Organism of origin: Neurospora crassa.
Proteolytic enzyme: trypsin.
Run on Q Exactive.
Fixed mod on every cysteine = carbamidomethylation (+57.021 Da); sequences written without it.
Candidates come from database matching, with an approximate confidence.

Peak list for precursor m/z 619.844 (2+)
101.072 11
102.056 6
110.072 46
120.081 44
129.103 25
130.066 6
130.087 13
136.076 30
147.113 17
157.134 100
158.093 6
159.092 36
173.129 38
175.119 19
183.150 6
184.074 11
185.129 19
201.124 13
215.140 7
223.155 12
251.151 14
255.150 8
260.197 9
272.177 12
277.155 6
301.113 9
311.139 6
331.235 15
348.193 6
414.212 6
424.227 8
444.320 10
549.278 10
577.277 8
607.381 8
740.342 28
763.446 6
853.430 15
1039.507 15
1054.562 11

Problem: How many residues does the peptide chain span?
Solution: The peptide is 11 residues long.

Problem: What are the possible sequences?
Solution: AIGDQFYLALK
Probability correct: 99%

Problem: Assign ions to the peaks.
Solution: 147.113 = y1; 260.197 = y2; 331.235 = y3; 444.320 = y4; 607.381 = y5; 1054.562 = y9; 185.129 = b2; 129.103 = y1-18; 130.087 = y1-17; 157.134 = a2; 277.155 = int(YL); 301.113 = int(GDQ); 311.139 = int(FY); 348.193 = int(YLA); 424.227 = int(FYL); 101.072 = Q immonium; 120.081 = F immonium; 136.076 = Y immonium